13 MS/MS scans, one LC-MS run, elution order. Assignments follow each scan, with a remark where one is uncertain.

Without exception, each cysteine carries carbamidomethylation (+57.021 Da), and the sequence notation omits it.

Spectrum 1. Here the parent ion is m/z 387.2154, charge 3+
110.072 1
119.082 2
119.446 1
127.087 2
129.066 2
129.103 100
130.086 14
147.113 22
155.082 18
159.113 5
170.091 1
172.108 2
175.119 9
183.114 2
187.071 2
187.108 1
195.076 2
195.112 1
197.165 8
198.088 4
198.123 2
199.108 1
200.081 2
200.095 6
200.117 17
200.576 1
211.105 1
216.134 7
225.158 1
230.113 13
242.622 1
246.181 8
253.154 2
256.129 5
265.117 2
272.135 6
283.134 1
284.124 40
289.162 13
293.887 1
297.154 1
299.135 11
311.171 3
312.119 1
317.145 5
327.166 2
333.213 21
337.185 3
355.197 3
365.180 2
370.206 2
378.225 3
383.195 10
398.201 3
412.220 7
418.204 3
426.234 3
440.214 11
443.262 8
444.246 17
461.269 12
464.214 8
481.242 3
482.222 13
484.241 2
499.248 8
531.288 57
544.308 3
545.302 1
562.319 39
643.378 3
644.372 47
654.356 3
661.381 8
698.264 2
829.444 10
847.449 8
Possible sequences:
1) SKPGEVTQSVK (99%)
Observed mass: 1158.624 Da
Fragment ions:
* 129.103 = y1-H2O
* 130.086 = y1-NH3
* 147.113 = y1
* 198.123 = b2-H2O
* 199.108 = b2-NH3
* 216.134 = b2
* 246.181 = y2
* 284.124 = int. PGE
* 299.135 = int. TQS-H2O
* 317.145 = int. TQS
* 333.213 = y3
* 370.206 = b4
* 383.195 = int. PGEV
* 412.220 = int. KPGE
* 443.262 = y4-H2O
* 444.246 = y4-NH3
* 461.269 = y4
* 481.242 = b5-H2O
* 482.222 = b5-NH3
* 484.241 = int. PGEVT
* 499.248 = b5
* 544.308 = y5-H2O
* 562.319 = y5
* 643.378 = y6-H2O
* 644.372 = y6-NH3
* 661.381 = y6
* 829.444 = y8-H2O
* 847.449 = y8

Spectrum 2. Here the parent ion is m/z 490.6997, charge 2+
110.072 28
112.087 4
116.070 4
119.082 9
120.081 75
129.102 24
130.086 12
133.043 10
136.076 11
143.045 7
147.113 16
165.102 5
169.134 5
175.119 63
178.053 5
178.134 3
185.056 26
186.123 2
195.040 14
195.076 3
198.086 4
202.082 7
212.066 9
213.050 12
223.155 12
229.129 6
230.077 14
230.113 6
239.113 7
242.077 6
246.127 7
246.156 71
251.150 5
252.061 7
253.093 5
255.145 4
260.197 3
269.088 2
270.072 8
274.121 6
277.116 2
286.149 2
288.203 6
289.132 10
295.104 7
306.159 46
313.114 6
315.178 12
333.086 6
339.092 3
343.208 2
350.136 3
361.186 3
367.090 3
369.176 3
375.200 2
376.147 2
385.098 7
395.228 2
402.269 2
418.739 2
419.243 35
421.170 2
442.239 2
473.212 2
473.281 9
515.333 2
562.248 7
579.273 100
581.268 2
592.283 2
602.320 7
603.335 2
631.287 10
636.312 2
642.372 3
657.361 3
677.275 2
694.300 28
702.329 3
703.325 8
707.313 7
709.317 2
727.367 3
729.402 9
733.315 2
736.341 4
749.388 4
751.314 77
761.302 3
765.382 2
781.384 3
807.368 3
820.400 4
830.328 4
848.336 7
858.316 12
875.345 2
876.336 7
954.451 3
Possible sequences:
1) DNGDCLMR (99%)
Observed mass: 979.385 Da
Fragment ions:
* 112.087 = Imm-R-NH3
* 133.043 = Imm-C(cam)
* 175.119 = y1
* 202.082 = a2
* 212.066 = b2-H2O
* 213.050 = b2-NH3
* 230.077 = b2
* 246.127 = int. CL-CO
* 269.088 = b3-H2O
* 270.072 = b3-NH3
* 274.121 = int. CL
* 289.132 = y2-NH3
* 306.159 = y2
* 333.086 = int. GDC
* 385.098 = b4-NH3
* 419.243 = y3
* 562.248 = y4-NH3
* 579.273 = y4
* 677.275 = y5-NH3
* 694.300 = y5
* 733.315 = y6-H2O
* 848.336 = y7-NH3

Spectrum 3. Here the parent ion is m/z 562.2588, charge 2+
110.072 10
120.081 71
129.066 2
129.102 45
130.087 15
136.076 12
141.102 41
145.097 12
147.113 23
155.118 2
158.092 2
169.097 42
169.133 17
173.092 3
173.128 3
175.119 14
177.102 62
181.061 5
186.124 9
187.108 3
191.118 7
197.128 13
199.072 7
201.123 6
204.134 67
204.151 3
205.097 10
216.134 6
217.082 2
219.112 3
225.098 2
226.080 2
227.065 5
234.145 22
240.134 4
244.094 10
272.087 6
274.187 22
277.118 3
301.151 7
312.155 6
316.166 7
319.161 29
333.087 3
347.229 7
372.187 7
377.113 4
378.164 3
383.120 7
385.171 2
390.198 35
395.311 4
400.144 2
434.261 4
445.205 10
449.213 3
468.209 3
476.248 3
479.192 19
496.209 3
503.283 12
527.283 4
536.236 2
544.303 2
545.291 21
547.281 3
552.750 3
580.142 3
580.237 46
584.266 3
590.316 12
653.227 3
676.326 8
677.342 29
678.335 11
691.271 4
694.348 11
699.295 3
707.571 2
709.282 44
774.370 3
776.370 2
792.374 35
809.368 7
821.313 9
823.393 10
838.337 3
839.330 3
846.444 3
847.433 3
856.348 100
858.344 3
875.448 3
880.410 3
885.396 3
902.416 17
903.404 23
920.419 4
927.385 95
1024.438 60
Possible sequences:
1) VPAFETCDGK (99%)
Observed mass: 1122.503 Da
Fragment ions:
* 120.081 = Imm-F
* 129.102 = y1-H2O
* 130.087 = y1-NH3
* 141.102 = int. PA-CO
* 147.113 = y1
* 169.097 = int. PA
* 169.133 = a2
* 186.124 = y2-H2O
* 187.108 = y2-NH3
* 191.118 = int. AF-CO
* 197.128 = b2
* 204.134 = y2
* 219.112 = int. AF
* 277.118 = int. FE
* 301.151 = y3-H2O
* 316.166 = int. PAF
* 319.161 = y3
* 333.087 = int. CDG
* 377.113 = int. TCD
* 378.164 = int. FET
* 445.205 = int. PAFE
* 479.192 = y4
* 580.237 = y5
* 691.271 = y6-H2O
* 709.282 = y6
* 838.337 = y7-H2O
* 839.330 = y7-NH3
* 856.348 = y7
* 927.385 = y8
* 1024.438 = y9

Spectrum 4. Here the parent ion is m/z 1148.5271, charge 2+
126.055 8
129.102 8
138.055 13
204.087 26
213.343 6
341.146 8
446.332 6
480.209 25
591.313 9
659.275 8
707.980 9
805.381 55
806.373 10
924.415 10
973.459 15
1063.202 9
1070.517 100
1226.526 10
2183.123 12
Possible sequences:
1) DKPDQEAQANEPPAPEVSMDK (60%)
Observed mass: 2295.040 Da
Fragment ions:
* 129.102 = y1-H2O
* 341.146 = int. PDQ
* 480.209 = y4
* 591.313 = int. PPAPEV
* 805.381 = y7
* 973.459 = y9
* 1070.517 = y10
* 1226.526 = b11

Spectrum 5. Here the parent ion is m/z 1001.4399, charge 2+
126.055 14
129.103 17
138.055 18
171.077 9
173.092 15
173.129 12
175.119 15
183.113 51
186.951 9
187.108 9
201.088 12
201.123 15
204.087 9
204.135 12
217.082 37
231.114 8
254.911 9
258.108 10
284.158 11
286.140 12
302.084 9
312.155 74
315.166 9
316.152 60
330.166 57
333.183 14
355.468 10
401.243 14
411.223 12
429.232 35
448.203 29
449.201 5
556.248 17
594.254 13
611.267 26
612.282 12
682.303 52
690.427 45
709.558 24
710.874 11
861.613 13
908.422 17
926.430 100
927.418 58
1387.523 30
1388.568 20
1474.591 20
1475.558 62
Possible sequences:
1) LSEVVSGDCEPFAYDEGK (99%)
Observed mass: 2000.865 Da
Fragment ions:
* 129.103 = y1-H2O
* 173.129 = a2
* 183.113 = b2-H2O
* 187.108 = y2-NH3
* 201.123 = b2
* 204.135 = y2
* 217.082 = int. SE
* 312.155 = b3-H2O
* 315.166 = y3-H2O
* 316.152 = y3-NH3
* 330.166 = b3
* 333.183 = y3
* 411.223 = b4-H2O
* 429.232 = b4
* 448.203 = y4
* 594.254 = int. PFAYD
* 611.267 = y5
* 682.303 = y6
* 908.422 = y8-H2O
* 926.430 = y8
* 1474.591 = y13

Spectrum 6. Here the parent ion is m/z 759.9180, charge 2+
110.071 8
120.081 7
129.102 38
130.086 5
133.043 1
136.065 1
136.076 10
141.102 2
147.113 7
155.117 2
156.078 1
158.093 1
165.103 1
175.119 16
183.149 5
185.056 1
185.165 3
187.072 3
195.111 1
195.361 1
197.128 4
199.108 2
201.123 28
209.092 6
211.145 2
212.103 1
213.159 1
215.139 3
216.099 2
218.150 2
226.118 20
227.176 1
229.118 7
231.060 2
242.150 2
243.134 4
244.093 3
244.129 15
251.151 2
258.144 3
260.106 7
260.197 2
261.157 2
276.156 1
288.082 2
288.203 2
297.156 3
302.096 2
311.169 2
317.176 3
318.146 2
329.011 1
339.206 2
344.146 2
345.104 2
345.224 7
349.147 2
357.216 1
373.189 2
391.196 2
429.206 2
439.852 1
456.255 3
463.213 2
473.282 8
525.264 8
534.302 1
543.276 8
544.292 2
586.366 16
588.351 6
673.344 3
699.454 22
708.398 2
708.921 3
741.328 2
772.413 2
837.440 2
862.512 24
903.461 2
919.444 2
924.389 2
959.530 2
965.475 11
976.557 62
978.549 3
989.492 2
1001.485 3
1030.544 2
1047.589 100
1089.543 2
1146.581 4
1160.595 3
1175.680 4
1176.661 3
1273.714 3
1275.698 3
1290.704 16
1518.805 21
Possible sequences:
1) DIDKANYIIQGLR (99%)
Observed mass: 1517.821 Da
Fragment ions:
* 136.076 = Imm-Y
* 158.093 = y1-NH3
* 175.119 = y1
* 201.123 = a2
* 227.176 = int. II
* 229.118 = b2
* 242.150 = int. IQ
* 244.129 = int. DK
* 288.203 = y2
* 344.146 = b3
* 345.224 = y3
* 349.147 = int. ANY
* 357.216 = int. IDK
* 391.196 = int. NYI
* 429.206 = int. DKAN
* 456.255 = y4-NH3
* 473.282 = y4
* 525.264 = b5-H2O
* 543.276 = b5
* 586.366 = y5
* 588.351 = y10(2+)
* 699.454 = y6
* 862.512 = y7
* 959.530 = y8-NH3
* 976.557 = y8
* 1047.589 = y9
* 1175.680 = y10
* 1290.704 = y11

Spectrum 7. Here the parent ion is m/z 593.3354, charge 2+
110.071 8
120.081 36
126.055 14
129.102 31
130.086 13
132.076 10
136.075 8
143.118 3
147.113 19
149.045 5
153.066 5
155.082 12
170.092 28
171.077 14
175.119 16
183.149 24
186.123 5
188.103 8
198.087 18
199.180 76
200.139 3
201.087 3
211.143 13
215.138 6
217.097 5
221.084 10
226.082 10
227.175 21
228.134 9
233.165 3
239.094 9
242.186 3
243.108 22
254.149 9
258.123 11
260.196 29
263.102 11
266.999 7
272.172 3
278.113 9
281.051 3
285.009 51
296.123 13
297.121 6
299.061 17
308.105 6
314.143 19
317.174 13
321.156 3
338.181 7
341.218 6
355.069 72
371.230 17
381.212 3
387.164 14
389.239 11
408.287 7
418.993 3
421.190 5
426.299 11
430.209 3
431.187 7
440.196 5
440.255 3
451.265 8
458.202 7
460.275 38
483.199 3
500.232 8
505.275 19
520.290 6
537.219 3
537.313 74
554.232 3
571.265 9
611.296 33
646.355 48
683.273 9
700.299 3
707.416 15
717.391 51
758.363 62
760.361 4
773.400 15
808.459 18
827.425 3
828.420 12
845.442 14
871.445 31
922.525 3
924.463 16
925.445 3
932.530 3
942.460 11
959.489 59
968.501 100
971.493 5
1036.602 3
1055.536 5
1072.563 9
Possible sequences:
1) LLNQAWAELK (99%)
Observed mass: 1184.656 Da
Fragment ions:
* 129.102 = y1-H2O
* 130.086 = y1-NH3
* 147.113 = y1
* 199.180 = a2
* 227.175 = b2
* 242.186 = y2-H2O
* 260.196 = y2
* 314.143 = int. NQA
* 341.218 = b3
* 371.230 = y3-H2O
* 387.164 = int. WAE
* 389.239 = y3
* 451.265 = b4-H2O
* 458.202 = int. AWAE
* 460.275 = y4
* 646.355 = y5
* 717.391 = y6
* 828.420 = y7-NH3
* 845.442 = y7
* 942.460 = y8-NH3
* 959.489 = y8

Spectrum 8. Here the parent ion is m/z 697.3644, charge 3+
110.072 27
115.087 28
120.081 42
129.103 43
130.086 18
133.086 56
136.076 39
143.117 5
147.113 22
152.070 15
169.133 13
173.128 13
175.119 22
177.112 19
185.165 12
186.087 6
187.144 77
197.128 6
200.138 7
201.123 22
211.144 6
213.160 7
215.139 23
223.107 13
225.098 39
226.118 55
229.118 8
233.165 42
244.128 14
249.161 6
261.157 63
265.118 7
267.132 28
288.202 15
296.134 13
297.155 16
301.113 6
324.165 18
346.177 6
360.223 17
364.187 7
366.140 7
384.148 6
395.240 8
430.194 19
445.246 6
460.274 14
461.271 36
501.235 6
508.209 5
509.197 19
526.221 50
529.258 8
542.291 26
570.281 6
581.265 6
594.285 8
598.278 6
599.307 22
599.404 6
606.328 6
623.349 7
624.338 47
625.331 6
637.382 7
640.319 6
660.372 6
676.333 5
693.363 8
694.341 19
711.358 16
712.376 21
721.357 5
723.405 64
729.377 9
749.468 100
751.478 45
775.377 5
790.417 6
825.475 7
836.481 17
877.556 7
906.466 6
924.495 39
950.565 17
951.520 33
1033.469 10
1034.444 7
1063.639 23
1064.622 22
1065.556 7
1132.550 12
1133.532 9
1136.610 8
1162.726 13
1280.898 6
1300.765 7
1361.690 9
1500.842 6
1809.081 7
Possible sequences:
1) TLENASLPQANDIVYTVNK (99%)
Observed mass: 2089.071 Da
Fragment ions:
* 129.103 = y1-H2O
* 130.086 = y1-NH3
* 136.076 = Imm-Y
* 147.113 = y1
* 187.144 = a2
* 197.128 = b2-H2O
* 215.139 = b2
* 244.128 = y2-NH3
* 261.157 = y2
* 297.155 = int. PQA
* 301.113 = int. AND
* 346.177 = int. VYT-H2O
* 360.223 = y3
* 364.187 = int. VYT
* 461.271 = y4
* 526.221 = int. PQAND
* 529.258 = b5
* 598.278 = b6-H2O
* 606.328 = y5-H2O
* 624.338 = y5
* 711.358 = b7-H2O
* 723.405 = y6
* 729.377 = b7
* 836.481 = y7
* 951.520 = y8
* 1065.556 = y9
* 1136.610 = y10
* 1361.690 = y12

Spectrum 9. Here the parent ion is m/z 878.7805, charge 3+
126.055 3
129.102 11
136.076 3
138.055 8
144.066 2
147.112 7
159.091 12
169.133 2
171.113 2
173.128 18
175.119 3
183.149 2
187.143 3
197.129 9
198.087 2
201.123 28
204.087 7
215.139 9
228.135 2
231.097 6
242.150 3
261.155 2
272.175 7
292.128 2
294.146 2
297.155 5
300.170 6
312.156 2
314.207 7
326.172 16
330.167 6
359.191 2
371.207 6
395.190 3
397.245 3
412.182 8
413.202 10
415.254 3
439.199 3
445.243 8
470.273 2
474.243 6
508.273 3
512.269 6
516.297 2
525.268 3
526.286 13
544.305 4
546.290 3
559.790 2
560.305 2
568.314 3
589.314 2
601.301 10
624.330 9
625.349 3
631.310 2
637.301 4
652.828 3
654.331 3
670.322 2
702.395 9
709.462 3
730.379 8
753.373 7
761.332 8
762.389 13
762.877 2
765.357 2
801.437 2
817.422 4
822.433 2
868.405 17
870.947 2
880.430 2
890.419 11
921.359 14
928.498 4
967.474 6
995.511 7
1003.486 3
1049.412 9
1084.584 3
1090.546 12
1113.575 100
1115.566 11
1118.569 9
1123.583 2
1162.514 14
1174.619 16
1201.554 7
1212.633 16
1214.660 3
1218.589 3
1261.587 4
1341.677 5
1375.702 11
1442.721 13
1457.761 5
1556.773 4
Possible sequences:
1) ITGSLTNIQSSGGTVQSLTQDGLDNK (90%)
Observed mass: 2633.320 Da
Fragment ions:
* 129.102 = y1-H2O
* 147.112 = y1
* 187.143 = a2
* 197.129 = b2-H2O
* 215.139 = b2
* 261.155 = y2
* 359.191 = b4
* 395.190 = y7(2+)
* 546.290 = y5
* 890.419 = y8
* 928.498 = b9
* 1090.546 = y10
* 1218.589 = y11
Probable co-eluting peptide: TVITEVPAQDIVEDVK (2+), giving b2 201.123, b3 314.207, b4 415.254, y5 589.314, y7 817.422, y10 1113.575

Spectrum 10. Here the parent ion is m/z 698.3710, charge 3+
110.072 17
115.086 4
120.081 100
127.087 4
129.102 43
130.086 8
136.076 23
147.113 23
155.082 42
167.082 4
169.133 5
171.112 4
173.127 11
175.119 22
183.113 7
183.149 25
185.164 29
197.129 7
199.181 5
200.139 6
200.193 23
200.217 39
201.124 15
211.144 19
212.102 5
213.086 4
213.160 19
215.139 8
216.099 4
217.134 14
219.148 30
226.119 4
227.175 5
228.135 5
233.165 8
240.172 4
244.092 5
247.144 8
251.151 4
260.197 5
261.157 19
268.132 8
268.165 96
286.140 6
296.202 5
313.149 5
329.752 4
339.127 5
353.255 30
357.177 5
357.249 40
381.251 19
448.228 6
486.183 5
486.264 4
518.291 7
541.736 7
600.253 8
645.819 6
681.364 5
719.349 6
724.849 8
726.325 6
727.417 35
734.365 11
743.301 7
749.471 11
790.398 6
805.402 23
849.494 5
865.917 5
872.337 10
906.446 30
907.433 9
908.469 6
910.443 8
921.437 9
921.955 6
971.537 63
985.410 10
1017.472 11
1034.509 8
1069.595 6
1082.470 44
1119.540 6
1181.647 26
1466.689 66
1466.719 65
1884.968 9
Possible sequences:
1) VFPGLLPSTFQTATDKENK (99%)
Observed mass: 2092.091 Da
Fragment ions:
* 120.081 = Imm-F
* 129.102 = y1-H2O
* 130.086 = y1-NH3
* 147.113 = y1
* 219.148 = a2
* 247.144 = b2
* 261.157 = y2
* 268.165 = int. PGL
* 286.140 = int. PST
* 381.251 = int. PGLL
* 518.291 = y4
* 724.849 = y13-H2O(2+)
* 734.365 = y6
* 790.398 = y14(2+)
* 805.402 = y7
* 906.446 = y8
* 908.469 = b17-NH3(2+)
* 1017.472 = y9-NH3
* 1034.509 = y9
* 1466.719 = y13

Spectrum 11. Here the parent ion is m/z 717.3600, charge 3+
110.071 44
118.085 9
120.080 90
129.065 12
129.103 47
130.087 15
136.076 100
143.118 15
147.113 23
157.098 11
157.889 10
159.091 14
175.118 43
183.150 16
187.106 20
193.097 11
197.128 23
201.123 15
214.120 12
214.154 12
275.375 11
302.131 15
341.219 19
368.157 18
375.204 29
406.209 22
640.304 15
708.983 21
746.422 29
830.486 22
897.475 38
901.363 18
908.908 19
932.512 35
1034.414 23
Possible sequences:
1) QIESTDTGSDLASVNILMQK (90%)
Observed mass: 2149.058 Da
Fragment ions:
* 129.103 = y1-H2O
* 130.087 = y1-NH3
* 147.113 = y1
* 214.154 = a2
* 406.209 = y3
* 746.422 = y6
* 932.512 = y8
* 1034.414 = b10

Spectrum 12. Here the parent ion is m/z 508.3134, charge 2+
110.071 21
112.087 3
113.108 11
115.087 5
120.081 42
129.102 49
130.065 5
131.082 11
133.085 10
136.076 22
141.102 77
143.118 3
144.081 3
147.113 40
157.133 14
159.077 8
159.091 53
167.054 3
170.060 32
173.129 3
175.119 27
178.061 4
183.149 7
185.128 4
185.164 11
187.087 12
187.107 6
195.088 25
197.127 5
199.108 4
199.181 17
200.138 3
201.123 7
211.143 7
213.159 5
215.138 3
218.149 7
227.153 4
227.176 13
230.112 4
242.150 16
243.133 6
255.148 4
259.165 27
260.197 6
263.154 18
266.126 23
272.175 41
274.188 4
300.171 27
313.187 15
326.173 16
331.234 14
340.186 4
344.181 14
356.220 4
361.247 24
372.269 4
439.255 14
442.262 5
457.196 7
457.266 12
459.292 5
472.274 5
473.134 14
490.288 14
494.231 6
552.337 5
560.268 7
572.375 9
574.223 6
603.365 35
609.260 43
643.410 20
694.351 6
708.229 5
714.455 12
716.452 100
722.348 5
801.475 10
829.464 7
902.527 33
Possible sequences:
1) IWLLETLK (99%)
Observed mass: 1014.612 Da
Fragment ions:
* 129.102 = y1-H2O
* 147.113 = y1
* 159.091 = Imm-W
* 260.197 = y2
* 272.175 = a2
* 300.171 = b2
* 326.173 = int. LET-H2O
* 344.181 = int. LET
* 356.220 = int. LLE
* 361.247 = y3
* 457.266 = int. LLET
* 472.274 = y4-H2O
* 490.288 = y4
* 603.365 = y5
* 716.452 = y6
* 902.527 = y7
Probable co-eluting peptide: GHALDDLSAALQLAK (3+), giving b2 195.088, y2 218.149, b3 266.126, y3 331.234, y4 459.292, y5 572.375, b6 609.260, y6 643.410, y7 714.455, b7 722.348

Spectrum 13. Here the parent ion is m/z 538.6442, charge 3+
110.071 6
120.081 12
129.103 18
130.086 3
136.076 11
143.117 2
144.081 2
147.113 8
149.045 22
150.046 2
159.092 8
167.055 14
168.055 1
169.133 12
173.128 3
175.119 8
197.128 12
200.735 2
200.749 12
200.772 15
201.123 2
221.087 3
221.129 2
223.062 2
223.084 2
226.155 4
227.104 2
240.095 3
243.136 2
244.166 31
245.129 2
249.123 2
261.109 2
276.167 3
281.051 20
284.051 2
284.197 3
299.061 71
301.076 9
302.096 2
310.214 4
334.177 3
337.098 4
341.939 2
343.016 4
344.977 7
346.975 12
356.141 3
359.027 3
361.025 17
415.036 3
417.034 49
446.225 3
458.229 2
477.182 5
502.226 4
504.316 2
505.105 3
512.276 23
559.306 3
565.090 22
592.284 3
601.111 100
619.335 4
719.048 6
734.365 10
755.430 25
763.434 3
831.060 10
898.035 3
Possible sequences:
1) EAVYGLLIPVLSDPK (90%)
Observed mass: 1612.911 Da
Fragment ions:
* 129.103 = y1-H2O
* 130.086 = y1-NH3
* 136.076 = Imm-Y
* 147.113 = y1
* 226.155 = y2-H2O
* 244.166 = y2
* 446.225 = y4
* 502.226 = b5-H2O
* 559.306 = y5
* 755.430 = y7

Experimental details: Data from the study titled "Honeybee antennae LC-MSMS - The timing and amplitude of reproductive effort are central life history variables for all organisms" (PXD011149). Sampled organism(s): Apis mellifera. Digestion of the proteins employed trypsin. Source instrument: Q Exactive.